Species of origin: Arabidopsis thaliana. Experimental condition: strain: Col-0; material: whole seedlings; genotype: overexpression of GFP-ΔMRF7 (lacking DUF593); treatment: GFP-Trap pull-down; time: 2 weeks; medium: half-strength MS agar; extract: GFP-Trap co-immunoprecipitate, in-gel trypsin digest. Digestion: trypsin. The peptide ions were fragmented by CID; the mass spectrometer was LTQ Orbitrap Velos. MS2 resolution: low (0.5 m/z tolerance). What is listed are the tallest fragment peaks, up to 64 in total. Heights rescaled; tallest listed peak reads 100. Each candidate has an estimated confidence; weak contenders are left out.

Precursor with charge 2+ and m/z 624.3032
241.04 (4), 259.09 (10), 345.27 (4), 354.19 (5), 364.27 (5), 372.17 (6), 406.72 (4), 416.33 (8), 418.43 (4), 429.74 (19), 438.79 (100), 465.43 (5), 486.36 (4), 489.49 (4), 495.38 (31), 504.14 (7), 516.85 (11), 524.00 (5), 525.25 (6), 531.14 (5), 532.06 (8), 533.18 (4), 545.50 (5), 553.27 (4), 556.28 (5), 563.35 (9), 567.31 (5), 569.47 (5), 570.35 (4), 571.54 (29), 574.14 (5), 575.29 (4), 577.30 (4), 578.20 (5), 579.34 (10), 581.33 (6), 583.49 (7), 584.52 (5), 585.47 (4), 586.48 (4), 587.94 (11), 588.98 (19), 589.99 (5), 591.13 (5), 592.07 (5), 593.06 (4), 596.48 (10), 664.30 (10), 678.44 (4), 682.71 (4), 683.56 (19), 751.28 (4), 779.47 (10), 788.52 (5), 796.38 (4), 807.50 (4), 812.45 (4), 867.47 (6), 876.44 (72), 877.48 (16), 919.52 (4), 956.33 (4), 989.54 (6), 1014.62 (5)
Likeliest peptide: EELPDTM[+15.9949]AAVR
Certainty: 0.99
Chemical formula: C51H86N14O20S
Precursor mass error: +4.4 ppm
Share of listed intensity explained: 52%
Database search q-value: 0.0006
Neutral mass: 1246.592 Da
Fragment matches:
241.04 4 b2-H2O
259.09 10 b2
345.27 4 y3
354.19 5 b3-H2O
364.27 5 none
372.17 6 b3
406.72 4 none
416.33 8 y4
418.43 4 none
429.74 19 y8-H2O^2+
438.79 100 y8^2+
465.43 5 none
486.36 4 none
489.49 4 none
495.38 31 y9^2+
504.14 7 none
516.85 11 none
524.00 5 none
525.25 6 none
531.14 5 none
532.06 8 none
533.18 4 none
545.50 5 none
553.27 4 none
556.28 5 a5
563.35 9 y5
567.31 5 none
569.47 5 none
570.35 4 none
571.54 29 none
574.14 5 none
575.29 4 none
577.30 4 none
578.20 5 none
579.34 10 none
581.33 6 none
583.49 7 none
584.52 5 none
585.47 4 none
586.48 4 none
587.94 11 none
588.98 19 none
589.99 5 none
591.13 5 none
592.07 5 none
593.06 4 none
596.48 10 none
664.30 10 y6
678.44 4 none
682.71 4 none
683.56 19 none
751.28 4 none
779.47 10 y7
788.52 5 none
796.38 4 none
807.50 4 none
812.45 4 none
867.47 6 none
876.44 72 y8
877.48 16 y8 isotope
919.52 4 none
956.33 4 b9-H2O
989.54 6 y9
1014.62 5 none